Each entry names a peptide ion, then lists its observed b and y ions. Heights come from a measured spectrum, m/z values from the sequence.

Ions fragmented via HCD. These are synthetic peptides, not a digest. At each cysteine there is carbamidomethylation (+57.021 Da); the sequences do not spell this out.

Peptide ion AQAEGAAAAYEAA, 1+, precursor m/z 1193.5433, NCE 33
<pre>
peak_mz=271.1401, rel=100.0, label=b_3
peak_mz=400.1827, rel=91.0, label=b_4
peak_mz=200.1030, rel=85.0, label=b_2
peak_mz=670.3155, rel=60.0, label=b_8
peak_mz=599.2784, rel=58.0, label=b_7
peak_mz=528.2413, rel=47.0, label=b_6
peak_mz=457.2041, rel=25.0, label=b_5
peak_mz=741.3526, rel=24.0, label=b_9
peak_mz=595.2722, rel=7.0, label=y_6
peak_mz=161.0921, rel=5.0, label=y_2
peak_mz=904.4159, rel=5.0, label=b_10
peak_mz=290.1347, rel=4.0, label=y_3
</pre>

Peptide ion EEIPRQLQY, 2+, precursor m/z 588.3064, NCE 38
<pre>
peak_mz=804.4363, rel=100.0, label=y_6
peak_mz=259.0925, rel=54.0, label=b_2
peak_mz=182.0812, rel=19.0, label=y_1
peak_mz=917.5203, rel=15.0, label=y_7
peak_mz=707.3835, rel=11.0, label=y_5
peak_mz=866.4730, rel=10.0, label=b_7
peak_mz=753.3890, rel=8.0, label=b_6
peak_mz=625.3304, rel=5.0, label=b_5
peak_mz=994.5316, rel=5.0, label=b_8
peak_mz=310.1397, rel=3.0, label=y_2
peak_mz=1046.5629, rel=2.0, label=y_8
</pre>

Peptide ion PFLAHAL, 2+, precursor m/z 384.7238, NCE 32
<pre>
peak_mz=340.1979, rel=100.0, label=y_3
peak_mz=283.6579, rel=79.0, label=b_5++
peak_mz=245.1284, rel=50.0, label=b_2
peak_mz=358.2125, rel=50.0, label=b_3
peak_mz=429.2496, rel=46.0, label=b_4
peak_mz=671.3875, rel=34.0, label=y_6
peak_mz=411.2350, rel=31.0, label=y_4
peak_mz=132.1019, rel=29.0, label=y_1
peak_mz=524.3191, rel=25.0, label=y_5
peak_mz=203.1390, rel=20.0, label=y_2
peak_mz=566.3085, rel=17.0, label=b_5
peak_mz=319.1765, rel=4.0, label=b_6++
peak_mz=637.3456, rel=3.0, label=b_6
</pre>

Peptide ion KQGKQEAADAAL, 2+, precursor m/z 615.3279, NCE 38
<pre>
peak_mz=132.1019, rel=100.0, label=y_1
peak_mz=421.2299, rel=100.0, label=b_8++
peak_mz=203.1390, rel=80.0, label=y_2
peak_mz=478.7434, rel=80.0, label=b_9++
peak_mz=514.2620, rel=60.0, label=b_10++
peak_mz=770.4155, rel=50.0, label=b_7
peak_mz=841.4526, rel=50.0, label=b_8
peak_mz=699.3784, rel=40.0, label=b_6
peak_mz=956.4796, rel=40.0, label=b_9
peak_mz=1027.5167, rel=35.0, label=b_10
peak_mz=385.7114, rel=30.0, label=b_7++
peak_mz=442.2773, rel=30.0, label=b_4
peak_mz=257.1608, rel=25.0, label=b_2
peak_mz=314.1823, rel=20.0, label=b_3
peak_mz=570.3358, rel=20.0, label=b_5
peak_mz=549.7805, rel=15.0, label=b_11++
peak_mz=1098.5538, rel=15.0, label=b_11
peak_mz=350.1928, rel=10.0, label=b_6++
</pre>

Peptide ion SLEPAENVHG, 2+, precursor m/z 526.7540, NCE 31
<pre>
peak_mz=723.3420, rel=100.0, label=y_7
peak_mz=201.1234, rel=74.0, label=b_2
peak_mz=362.1747, rel=62.0, label=y_7++
peak_mz=213.0982, rel=17.0, label=y_2
peak_mz=626.2892, rel=16.0, label=y_6
peak_mz=330.1660, rel=14.0, label=b_3
peak_mz=426.2096, rel=12.0, label=y_4
peak_mz=555.2521, rel=11.0, label=y_5
peak_mz=852.3846, rel=11.0, label=y_8
peak_mz=312.1666, rel=6.0, label=y_3
peak_mz=313.6483, rel=5.0, label=y_6++
peak_mz=627.2985, rel=4.0, label=b_6
peak_mz=426.6960, rel=2.0, label=y_8++
</pre>

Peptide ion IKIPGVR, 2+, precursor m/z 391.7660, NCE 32
<pre>
peak_mz=428.2616, rel=100.0, label=y_4
peak_mz=541.3456, rel=53.0, label=y_5
peak_mz=242.1863, rel=19.0, label=b_2
peak_mz=355.2704, rel=15.0, label=b_3
peak_mz=669.4406, rel=12.0, label=y_6
peak_mz=175.1190, rel=10.0, label=y_1
peak_mz=271.1765, rel=4.0, label=y_5++
peak_mz=214.6344, rel=3.0, label=y_4++
peak_mz=331.2088, rel=2.0, label=y_3
peak_mz=335.2239, rel=2.0, label=y_6++
</pre>

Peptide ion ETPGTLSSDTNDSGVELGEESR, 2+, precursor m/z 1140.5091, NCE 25
<pre>
peak_mz=1025.4640, rel=100.0, label=y_20++
peak_mz=577.2576, rel=12.9, label=y_5
peak_mz=819.3843, rel=10.6, label=y_7
peak_mz=1681.7147, rel=8.2, label=y_16
peak_mz=690.3417, rel=7.1, label=y_6
peak_mz=1062.5062, rel=5.9, label=y_10
peak_mz=599.3035, rel=4.7, label=b_6
peak_mz=975.4742, rel=4.7, label=y_9
peak_mz=1594.6827, rel=4.7, label=y_15
peak_mz=262.1510, rel=3.5, label=y_2
peak_mz=391.1936, rel=3.5, label=y_3
peak_mz=1392.6238, rel=3.5, label=y_13
peak_mz=1507.6506, rel=3.5, label=y_14
peak_mz=686.3356, rel=2.4, label=b_7
peak_mz=1177.5331, rel=2.4, label=y_11
peak_mz=1291.5760, rel=2.4, label=y_12
peak_mz=1794.7988, rel=2.4, label=y_17
peak_mz=175.1190, rel=1.2, label=y_1
peak_mz=486.2195, rel=1.2, label=b_5
peak_mz=520.2361, rel=1.2, label=y_4
peak_mz=918.4527, rel=1.2, label=y_8
peak_mz=989.4422, rel=1.2, label=b_10
</pre>

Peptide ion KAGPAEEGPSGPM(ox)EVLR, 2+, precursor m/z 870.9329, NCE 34
<pre>
peak_mz=1058.5299, rel=100.0, label=y_10
peak_mz=175.1190, rel=83.7, label=y_1
peak_mz=1001.5084, rel=60.4, label=y_9
peak_mz=554.2933, rel=46.5, label=b_6
peak_mz=387.2714, rel=44.2, label=y_3
peak_mz=683.3359, rel=44.2, label=b_7
peak_mz=1187.5725, rel=44.2, label=y_11
peak_mz=257.1608, rel=34.9, label=b_3
peak_mz=817.4236, rel=34.9, label=y_7
peak_mz=288.2030, rel=27.9, label=y_2
peak_mz=740.3574, rel=25.6, label=b_8
peak_mz=425.2507, rel=23.3, label=b_5
peak_mz=771.3669, rel=23.3, label=y_15++
peak_mz=516.3140, rel=20.9, label=y_4
peak_mz=760.4022, rel=20.9, label=y_6
peak_mz=1316.6151, rel=20.9, label=y_12
peak_mz=742.8561, rel=18.6, label=y_14++
peak_mz=200.1394, rel=14.0, label=b_2
peak_mz=501.2579, rel=14.0, label=y_9++
peak_mz=904.4557, rel=11.6, label=y_8
peak_mz=981.4636, rel=11.6, label=b_11
peak_mz=924.4421, rel=9.3, label=b_10
peak_mz=529.7686, rel=7.0, label=y_10++
peak_mz=806.8854, rel=7.0, label=y_16++
peak_mz=539.7618, rel=4.7, label=b_12++
peak_mz=1387.6522, rel=4.7, label=y_13
peak_mz=677.8008, rel=2.3, label=b_14++
peak_mz=837.4101, rel=2.3, label=b_9
</pre>

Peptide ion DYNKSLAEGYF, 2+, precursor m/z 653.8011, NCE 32
<pre>
peak_mz=166.0863, rel=100.0, label=y_1
peak_mz=978.4527, rel=26.0, label=b_9
peak_mz=329.1496, rel=24.0, label=y_2
peak_mz=279.0975, rel=12.0, label=b_2
peak_mz=721.3515, rel=11.0, label=b_6
peak_mz=792.3887, rel=11.0, label=b_7
peak_mz=521.2354, rel=8.0, label=b_4
peak_mz=608.2675, rel=7.0, label=b_5
peak_mz=393.1405, rel=6.0, label=b_3
peak_mz=914.4618, rel=6.0, label=y_8
peak_mz=921.4312, rel=6.0, label=b_8
peak_mz=386.1711, rel=5.0, label=y_3
peak_mz=1028.5048, rel=5.0, label=y_9
peak_mz=1141.5160, rel=4.0, label=b_10
peak_mz=461.2193, rel=2.0, label=b_8++
peak_mz=515.2136, rel=2.0, label=y_4
peak_mz=396.6980, rel=1.0, label=b_7++
peak_mz=489.7300, rel=1.0, label=b_9++
</pre>

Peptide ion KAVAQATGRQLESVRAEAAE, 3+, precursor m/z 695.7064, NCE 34
<pre>
peak_mz=893.9557, rel=100.0, label=y_17++
peak_mz=979.0085, rel=92.0, label=y_19++
peak_mz=943.4899, rel=85.0, label=y_18++
peak_mz=858.4372, rel=37.0, label=y_16++
peak_mz=794.4079, rel=36.0, label=y_15++
peak_mz=758.8893, rel=15.0, label=y_14++
peak_mz=148.0604, rel=13.0, label=y_1
peak_mz=832.4159, rel=13.0, label=y_8
peak_mz=200.1394, rel=11.0, label=b_2
peak_mz=299.2078, rel=10.0, label=b_3
peak_mz=961.4585, rel=8.0, label=y_9
peak_mz=370.2449, rel=6.0, label=b_4
peak_mz=219.0975, rel=5.0, label=y_2
peak_mz=708.3655, rel=5.0, label=y_13++
peak_mz=646.3155, rel=4.0, label=y_6
peak_mz=1074.5426, rel=4.0, label=y_10
peak_mz=1202.6012, rel=4.0, label=y_11
peak_mz=442.2591, rel=2.0, label=b_9++
peak_mz=670.8677, rel=2.0, label=b_13++
peak_mz=745.3839, rel=2.0, label=y_7
peak_mz=898.4923, rel=2.0, label=b_17++
peak_mz=506.2883, rel=1.0, label=b_10++
peak_mz=627.3517, rel=1.0, label=b_12++
peak_mz=679.8548, rel=1.0, label=y_12++
</pre>

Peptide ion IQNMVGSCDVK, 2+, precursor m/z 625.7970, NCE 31
<pre>
peak_mz=1009.4442, rel=100.0, label=y_9
peak_mz=665.2923, rel=86.0, label=y_6
peak_mz=242.1499, rel=57.0, label=b_2
peak_mz=764.3607, rel=56.0, label=y_7
peak_mz=356.1928, rel=37.0, label=b_3
peak_mz=895.4012, rel=27.0, label=y_8
peak_mz=246.1812, rel=15.0, label=y_2
peak_mz=608.2708, rel=13.0, label=y_5
peak_mz=521.2388, rel=9.0, label=y_4
peak_mz=147.1128, rel=7.0, label=y_1
peak_mz=487.2333, rel=6.0, label=b_4
peak_mz=361.2082, rel=5.0, label=y_3
peak_mz=1137.5027, rel=4.0, label=y_10
peak_mz=569.2550, rel=2.0, label=y_10++
peak_mz=586.3018, rel=2.0, label=b_5
</pre>

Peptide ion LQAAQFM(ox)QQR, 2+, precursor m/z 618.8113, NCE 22
<pre>
peak_mz=242.1499, rel=100.0, label=b_2
peak_mz=995.4727, rel=85.7, label=y_8
peak_mz=313.1870, rel=42.8, label=b_3
peak_mz=725.3399, rel=31.4, label=y_5
peak_mz=924.4356, rel=31.4, label=y_7
peak_mz=853.3985, rel=28.6, label=y_6
peak_mz=384.2242, rel=20.0, label=b_4
peak_mz=498.2400, rel=20.0, label=y_8++
peak_mz=562.2693, rel=20.0, label=y_9++
peak_mz=578.2715, rel=17.1, label=y_4
peak_mz=431.2361, rel=11.4, label=y_3
peak_mz=512.2827, rel=11.4, label=b_5
peak_mz=175.1190, rel=8.6, label=y_1
peak_mz=303.1775, rel=5.7, label=y_2
peak_mz=659.3511, rel=5.7, label=b_6
peak_mz=427.2029, rel=2.9, label=y_6++
peak_mz=806.3865, rel=2.9, label=b_7
</pre>

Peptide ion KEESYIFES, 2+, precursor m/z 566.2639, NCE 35
<pre>
peak_mz=750.3668, rel=100.0, label=b_6
peak_mz=106.0499, rel=59.7, label=y_1
peak_mz=637.2828, rel=49.3, label=b_5
peak_mz=897.4352, rel=35.1, label=b_7
peak_mz=235.0925, rel=14.3, label=y_2
peak_mz=258.1448, rel=14.3, label=b_2
peak_mz=387.1874, rel=13.0, label=b_3
peak_mz=474.2195, rel=9.1, label=b_4
peak_mz=382.1609, rel=7.8, label=y_3
peak_mz=1026.4779, rel=3.9, label=b_8
</pre>

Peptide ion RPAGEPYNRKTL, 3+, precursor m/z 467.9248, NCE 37
<pre>
peak_mz=511.2623, rel=100.0, label=b_5
peak_mz=382.2197, rel=47.0, label=b_4
peak_mz=631.3886, rel=37.0, label=y_5
peak_mz=794.4519, rel=32.0, label=y_6
peak_mz=585.3123, rel=21.0, label=b_10++
peak_mz=891.5047, rel=21.0, label=y_7
peak_mz=446.2560, rel=13.0, label=y_7++
peak_mz=132.1019, rel=9.0, label=y_1
peak_mz=254.1611, rel=9.0, label=b_2
peak_mz=325.1983, rel=8.0, label=b_3
peak_mz=521.2649, rel=7.0, label=b_9++
peak_mz=233.1496, rel=6.0, label=y_2
peak_mz=517.3456, rel=6.0, label=y_4
peak_mz=635.8362, rel=6.0, label=b_11++
peak_mz=608.3151, rel=4.0, label=b_6
peak_mz=771.3784, rel=3.0, label=b_7
peak_mz=256.1348, rel=2.0, label=b_5++
peak_mz=361.2445, rel=2.0, label=y_3
peak_mz=885.4213, rel=2.0, label=b_8
peak_mz=304.6612, rel=1.0, label=b_6++
peak_mz=397.7296, rel=1.0, label=y_6++
peak_mz=574.8066, rel=1.0, label=y_10++
peak_mz=623.3329, rel=1.0, label=y_11++
peak_mz=1077.5687, rel=1.0, label=y_9
peak_mz=1148.6058, rel=1.0, label=y_10
</pre>